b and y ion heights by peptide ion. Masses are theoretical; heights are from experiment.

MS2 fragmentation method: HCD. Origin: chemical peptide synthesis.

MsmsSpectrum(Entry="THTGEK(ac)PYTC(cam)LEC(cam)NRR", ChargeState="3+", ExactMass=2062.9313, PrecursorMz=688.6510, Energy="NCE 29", peaks=[(913.420, 100, "y(14)^2"), (862.896, 46, "y(13)^2"), (834.385, 5, "y(12)^2"), (769.864, 11, "y(11)^2"), (696.331, 2, "b(6)"), (684.811, 15, "y(10)^2"), (424.214, 2, "y(6)^2"), (340.162, 8, "b(3)"), (303.150, 1, "y(4)^2"), (239.114, 61, "b(2)"), (175.119, 2, "y(1)")])

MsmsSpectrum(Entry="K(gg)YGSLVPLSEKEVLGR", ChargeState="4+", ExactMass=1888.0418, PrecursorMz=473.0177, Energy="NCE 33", peaks=[(1127.642, 2, "y(10)"), (1030.589, 13, "y(9)"), (917.505, 46, "y(8)"), (830.473, 9, "y(7)"), (762.414, 12, "b(6)"), (701.430, 17, "y(6)"), (663.346, 66, "b(5)"), (613.859, 4, "y(11)^2"), (573.336, 24, "y(5)"), (564.325, 100, "y(10)^2"), (550.262, 12, "b(4)"), (530.295, 4, "b(9)^2"), (515.798, 26, "y(9)^2"), (463.230, 4, "b(3)"), (459.256, 33, "y(8)^2"), (444.293, 17, "y(4)"), (415.740, 2, "y(7)^2"), (406.208, 4, "b(2)"), (376.552, 20, "y(10)^3"), (351.219, 7, "y(6)^2"), (345.224, 14, "y(3)"), (232.140, 8, "y(2)"), (175.119, 8, "y(1)"), (136.074, 5, "Y immonium")])

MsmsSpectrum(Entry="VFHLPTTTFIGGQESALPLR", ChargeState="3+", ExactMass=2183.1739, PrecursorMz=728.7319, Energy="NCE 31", peaks=[(1271.678, 5, "b(12)"), (1214.657, 8, "b(11)"), (1157.635, 13, "b(10)"), (1140.637, 18, "y(11)"), (1044.551, 27, "b(9)"), (1027.553, 100, "y(10)"), (1005.538, 4, "b(19)^2"), (970.532, 27, "y(9)"), (913.510, 15, "y(8)"), (897.483, 20, "b(8)"), (796.435, 4, "b(7)"), (785.452, 49, "y(7)"), (700.372, 5, "b(13)^2"), (695.388, 6, "b(6)"), (656.409, 60, "y(6)"), (644.356, 4, "y(12)^2"), (607.832, 4, "b(11)^2"), (594.340, 3, "b(5)"), (579.321, 3, "b(10)^2"), (569.377, 25, "y(5)"), (522.779, 6, "b(9)^2"), (514.280, 5, "y(10)^2"), (497.287, 32, "b(4)"), (449.245, 3, "b(8)^2"), (385.256, 74, "y(3)"), (384.203, 34, "b(3)"), (348.197, 4, "b(6)^2"), (288.203, 4, "y(2)"), (175.119, 23, "y(1)")])

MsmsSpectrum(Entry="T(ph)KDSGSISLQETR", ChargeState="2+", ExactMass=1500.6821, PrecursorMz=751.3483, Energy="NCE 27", peaks=[(1192.580, 51, "y(11)"), (1077.553, 100, "y(10)"), (990.521, 18, "y(9)"), (933.500, 12, "y(8)"), (846.468, 11, "y(7)"), (733.384, 29, "y(6)"), (660.841, 23, "y(12)^2"), (646.352, 5, "y(5)"), (533.268, 9, "y(4)"), (405.209, 3, "y(3)"), (276.167, 14, "y(2)"), (175.119, 2, "y(1)")])

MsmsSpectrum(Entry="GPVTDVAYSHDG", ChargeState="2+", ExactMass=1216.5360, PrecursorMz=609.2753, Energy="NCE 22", peaks=[(1063.469, 20, "y(10)"), (964.401, 100, "y(9)"), (863.353, 43, "y(8)"), (803.393, 9, "b(8)"), (748.326, 31, "y(7)"), (649.258, 60, "y(6)"), (640.330, 14, "b(7)"), (580.765, 16, "y(11)^2"), (578.221, 29, "y(5)"), (569.293, 27, "b(6)"), (470.225, 18, "b(5)"), (415.157, 21, "y(4)"), (355.198, 24, "b(4)"), (328.125, 11, "y(3)"), (254.150, 49, "b(3)"), (155.081, 46, "b(2)")])

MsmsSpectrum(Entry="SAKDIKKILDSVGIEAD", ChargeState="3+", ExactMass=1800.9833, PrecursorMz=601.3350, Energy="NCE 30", peaks=[(1112.667, 3, "b(10)"), (997.640, 4, "b(9)"), (884.556, 4, "b(8)"), (834.980, 16, "b(16)^2"), (799.462, 98, "b(15)^2"), (734.940, 74, "b(14)^2"), (678.398, 100, "b(13)^2"), (649.888, 20, "b(12)^2"), (644.361, 2, "y(12)^2"), (643.377, 5, "b(6)"), (600.353, 5, "b(11)^2"), (556.837, 4, "b(10)^2"), (515.282, 12, "b(5)"), (499.324, 5, "b(9)^2"), (402.198, 15, "b(4)"), (334.124, 8, "y(3)"), (287.171, 3, "b(3)"), (205.082, 64, "y(2)"), (159.076, 3, "b(2)"), (134.045, 73, "y(1)")])

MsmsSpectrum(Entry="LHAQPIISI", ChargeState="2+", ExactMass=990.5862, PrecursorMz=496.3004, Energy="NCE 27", peaks=[(878.509, 12, "y(8)"), (860.499, 18, "b(8)"), (773.467, 60, "b(7)"), (660.383, 73, "b(6)"), (547.299, 16, "b(5)"), (542.355, 3, "y(5)"), (450.246, 47, "b(4)"), (430.753, 9, "b(8)^2"), (387.237, 5, "b(7)^2"), (332.218, 9, "y(3)"), (330.695, 16, "b(6)^2"), (322.187, 8, "b(3)"), (274.153, 6, "b(5)^2"), (251.150, 13, "b(2)"), (219.134, 100, "y(2)"), (132.102, 38, "y(1)")])

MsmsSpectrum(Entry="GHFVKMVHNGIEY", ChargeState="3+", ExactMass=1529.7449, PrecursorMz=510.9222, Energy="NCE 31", peaks=[(936.487, 3, "b(8)"), (799.428, 3, "b(7)"), (700.360, 2, "b(6)"), (675.343, 19, "b(12)^2"), (610.821, 26, "b(11)^2"), (569.319, 2, "b(5)"), (554.279, 54, "b(10)^2"), (545.771, 9, "y(9)^2"), (525.769, 9, "b(9)^2"), (468.747, 5, "b(8)^2"), (441.224, 12, "b(4)"), (400.218, 2, "b(7)^2"), (342.156, 37, "b(3)"), (311.124, 2, "y(2)"), (285.163, 4, "b(5)^2"), (195.088, 67, "b(2)"), (182.081, 100, "y(1)")])

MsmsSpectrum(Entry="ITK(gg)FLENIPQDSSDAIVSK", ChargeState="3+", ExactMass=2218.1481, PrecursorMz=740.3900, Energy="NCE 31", peaks=[(1146.564, 64, "y(11)"), (1073.599, 14, "b(8)"), (1053.539, 3, "y(18)^2"), (1049.511, 9, "y(10)"), (960.515, 26, "b(7)"), (921.452, 26, "y(9)"), (846.472, 9, "b(6)"), (806.425, 9, "y(8)"), (719.393, 5, "y(7)"), (717.429, 6, "b(5)"), (630.328, 3, "y(12)^2"), (604.345, 4, "b(4)"), (573.786, 100, "y(11)^2"), (525.259, 2, "y(10)^2"), (517.334, 6, "y(5)"), (480.761, 4, "b(7)^2"), (457.277, 2, "b(3)"), (446.297, 2, "y(4)"), (333.213, 7, "y(3)"), (234.145, 10, "y(2)"), (215.139, 6, "b(2)"), (147.113, 5, "y(1)")])

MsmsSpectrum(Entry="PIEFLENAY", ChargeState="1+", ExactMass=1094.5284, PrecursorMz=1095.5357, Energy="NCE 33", peaks=[(914.462, 11, "b(8)"), (843.425, 9, "b(7)"), (756.356, 2, "y(6)"), (729.382, 28, "b(6)"), (609.288, 1, "y(5)"), (600.339, 23, "b(5)"), (487.255, 86, "b(4)"), (367.161, 3, "y(3)"), (340.187, 100, "b(3)"), (253.118, 2, "y(2)"), (211.144, 38, "b(2)"), (182.081, 1, "y(1)")])